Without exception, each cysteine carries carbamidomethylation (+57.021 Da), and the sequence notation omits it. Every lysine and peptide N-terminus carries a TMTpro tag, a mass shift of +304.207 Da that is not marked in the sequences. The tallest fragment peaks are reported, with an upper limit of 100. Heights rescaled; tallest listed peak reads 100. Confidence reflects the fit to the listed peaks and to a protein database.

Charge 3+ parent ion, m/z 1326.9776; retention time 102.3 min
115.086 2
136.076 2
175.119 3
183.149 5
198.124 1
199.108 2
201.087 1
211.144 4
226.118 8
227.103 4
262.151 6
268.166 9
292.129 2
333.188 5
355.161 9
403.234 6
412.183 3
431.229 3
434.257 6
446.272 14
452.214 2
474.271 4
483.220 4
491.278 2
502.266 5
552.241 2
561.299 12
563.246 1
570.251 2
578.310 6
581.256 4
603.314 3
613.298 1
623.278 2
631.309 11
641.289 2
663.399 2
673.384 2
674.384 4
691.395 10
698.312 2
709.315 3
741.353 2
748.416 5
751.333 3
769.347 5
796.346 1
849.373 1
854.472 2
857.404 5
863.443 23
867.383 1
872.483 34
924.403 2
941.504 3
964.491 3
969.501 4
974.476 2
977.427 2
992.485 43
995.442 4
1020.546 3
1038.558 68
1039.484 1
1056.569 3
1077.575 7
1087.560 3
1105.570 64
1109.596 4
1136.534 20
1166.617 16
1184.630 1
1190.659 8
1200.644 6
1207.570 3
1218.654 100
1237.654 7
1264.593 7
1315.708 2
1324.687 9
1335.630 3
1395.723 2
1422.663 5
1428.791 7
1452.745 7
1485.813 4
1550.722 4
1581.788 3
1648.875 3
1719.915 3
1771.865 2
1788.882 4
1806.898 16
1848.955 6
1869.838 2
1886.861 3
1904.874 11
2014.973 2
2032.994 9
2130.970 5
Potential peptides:
- EGSLGDELLPLGYAEPEPQEGASAGAPS[+79.9663]PTLDLASR - 0.99
PTMs: phosphorylation on S28
Theoretical neutral mass: 3977.9108 Da
Mass error: +0.0 ppm
Cleavages seen: 30 of 35
Protein's organism: Rattus norvegicus
Neutral mass: 3977.911 Da
Order not fixed by the main ion series: P16-E17, P18-E20, G21-A22, P29-T30
Ions assigned:
1218.654: b9
1038.558: y10-H3PO4
1105.570: b8
992.485: b7
872.483: y8
863.443: b6
1136.534: y10
1166.617: y12-H3PO4
1806.898: y19-H3PO4
446.272: y4
561.299: y5
631.309: PLGYAE internal
1904.874: y19
691.395: b4
1324.687: y14-H3PO4
355.161: EPQ internal
2032.994: y21-H3PO4
268.166: PLG internal
226.118: PQ internal
1190.659: a9
1264.593: y12
1428.791: b11
1077.575: a8
1237.654: y13-H3PO4
1452.745: y16-H3PO4
262.151: y2
434.257: b1
1848.955: b15
578.310: b3
1200.644: b9-H2O
748.416: b5
1422.663: y14
2130.970: y21
183.149: LP-CO internal
333.188: y3
502.266: PLGYA internal
1485.813: b12
674.384: y6
483.220: PQEGA internal
227.103: EP internal
1109.596: y11-H3PO4
1550.722: y16
211.144: LP internal
581.256: PEPQE internal
1335.630: y13
175.119: y1
412.183: PQEG internal
1648.875: b13
1719.915: b14
431.229: PLGY internal
964.491: a7
1886.861: y19-H2O
1581.788: y17-H3PO4
1087.560: b8-H2O
941.504: y9-H3PO4
1207.570: y11
452.214: PEPQ internal
854.472: y8-H2O
1315.708: b10
491.278: b2
1395.723: y15-H3PO4
570.251: PQEGAS internal
292.129: GYA internal
974.476: b7-H2O
136.076: Y immonium
199.108: PT internal
663.399: a4
673.384: b4-H2O
1039.484: y9
201.087: AE internal
198.124: PQ-CO internal

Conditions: The sample was sourced from Rattus norvegicus. Conditions of this sample: material: hippocampus; time: aged (70 weeks old at start); tmt mix: ethanol gavage and water gavage rats; fraction: 9. enzyme=trypsin. MS/MS acquired on Q Exactive HF.